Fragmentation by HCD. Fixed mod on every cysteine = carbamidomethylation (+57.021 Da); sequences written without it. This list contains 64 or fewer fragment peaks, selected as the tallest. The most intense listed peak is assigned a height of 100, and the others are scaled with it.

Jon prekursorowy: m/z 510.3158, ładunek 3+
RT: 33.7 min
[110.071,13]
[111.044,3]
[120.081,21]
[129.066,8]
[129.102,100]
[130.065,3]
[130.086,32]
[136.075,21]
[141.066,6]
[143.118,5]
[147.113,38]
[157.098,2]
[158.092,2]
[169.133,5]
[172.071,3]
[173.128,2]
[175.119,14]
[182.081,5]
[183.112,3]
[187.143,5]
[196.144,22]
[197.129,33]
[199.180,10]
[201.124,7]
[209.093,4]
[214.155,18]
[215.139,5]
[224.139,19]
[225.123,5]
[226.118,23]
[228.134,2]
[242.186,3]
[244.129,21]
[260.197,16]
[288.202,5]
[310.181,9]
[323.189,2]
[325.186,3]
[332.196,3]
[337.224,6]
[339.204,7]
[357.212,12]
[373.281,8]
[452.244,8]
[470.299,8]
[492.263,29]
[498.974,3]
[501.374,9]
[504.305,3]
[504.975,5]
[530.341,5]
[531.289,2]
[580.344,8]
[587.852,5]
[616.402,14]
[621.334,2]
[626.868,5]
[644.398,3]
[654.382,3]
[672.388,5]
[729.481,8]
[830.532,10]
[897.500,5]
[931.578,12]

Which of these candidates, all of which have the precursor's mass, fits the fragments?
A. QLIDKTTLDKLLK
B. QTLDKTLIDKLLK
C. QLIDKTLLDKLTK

Answer: A
A count of matched b and y ions gives 12 for A, 7 for B and 6 for C.

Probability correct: 99%
Matched peaks:
* 129.102 = y_1-H2O
* 147.113 = y_1
* 130.086 = y_1-NH3
* 224.139 = b_2-H2O
* 214.155 = a_2
* 260.197 = y_2
* 616.402 = y_5
* 931.578 = y_8
* 357.212 = internal IDK
* 830.532 = y_7
* 501.374 = y_4
* 452.244 = b_4-H2O
* 470.299 = internal LIDK
* 580.344 = b_5-H2O
* 373.281 = y_3
* 729.481 = y_6
* 337.224 = b_3-H2O
* 530.341 = y_9²⁺
* 587.852 = y_10²⁺
* 187.143 = y_3²⁺
* 225.123 = b_2-NH3
* 242.186 = y_2-H2O
* 644.398 = y_11²⁺
* 504.305 = prec-H2O³⁺